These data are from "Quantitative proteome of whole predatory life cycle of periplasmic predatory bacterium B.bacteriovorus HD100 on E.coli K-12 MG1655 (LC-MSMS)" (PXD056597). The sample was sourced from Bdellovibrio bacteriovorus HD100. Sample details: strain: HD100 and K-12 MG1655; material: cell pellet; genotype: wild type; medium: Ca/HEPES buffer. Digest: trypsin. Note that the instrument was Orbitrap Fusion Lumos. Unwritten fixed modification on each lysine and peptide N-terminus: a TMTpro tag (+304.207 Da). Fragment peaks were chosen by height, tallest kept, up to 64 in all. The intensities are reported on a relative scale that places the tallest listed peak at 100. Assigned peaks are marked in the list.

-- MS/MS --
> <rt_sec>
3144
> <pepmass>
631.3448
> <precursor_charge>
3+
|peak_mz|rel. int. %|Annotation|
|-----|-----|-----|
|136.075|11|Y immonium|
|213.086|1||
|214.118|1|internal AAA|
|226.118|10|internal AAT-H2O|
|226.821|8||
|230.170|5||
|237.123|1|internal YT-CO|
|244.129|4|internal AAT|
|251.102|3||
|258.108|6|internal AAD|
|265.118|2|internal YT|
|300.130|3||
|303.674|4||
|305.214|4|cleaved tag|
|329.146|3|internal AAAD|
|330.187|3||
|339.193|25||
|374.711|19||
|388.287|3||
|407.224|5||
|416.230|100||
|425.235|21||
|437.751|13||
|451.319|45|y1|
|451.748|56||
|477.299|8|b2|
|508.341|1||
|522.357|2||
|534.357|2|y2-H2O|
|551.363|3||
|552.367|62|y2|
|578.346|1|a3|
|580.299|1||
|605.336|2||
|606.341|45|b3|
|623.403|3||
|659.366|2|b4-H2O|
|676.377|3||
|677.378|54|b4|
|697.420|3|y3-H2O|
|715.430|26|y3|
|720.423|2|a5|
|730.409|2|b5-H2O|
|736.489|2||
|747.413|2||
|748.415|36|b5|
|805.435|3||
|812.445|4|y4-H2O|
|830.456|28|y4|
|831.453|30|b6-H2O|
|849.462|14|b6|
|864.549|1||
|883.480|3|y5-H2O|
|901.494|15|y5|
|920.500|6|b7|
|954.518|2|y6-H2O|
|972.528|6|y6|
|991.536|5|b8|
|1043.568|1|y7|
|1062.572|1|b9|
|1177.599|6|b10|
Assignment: TAEAATAAADYTK - 99%
PTMs: only the fixed ones | Chemical formula: C70[13C]14H136N16[15N]4O28 | Precursor mass error: -3.1 ppm | Share of listed intensity explained: 61% | Backbone bonds with an ion: 11 of 12 | Protein: Coiled coil domain-containing protein (Bd3498, Q6MHP2) | Protein's organism: Bdellovibrio bacteriovorus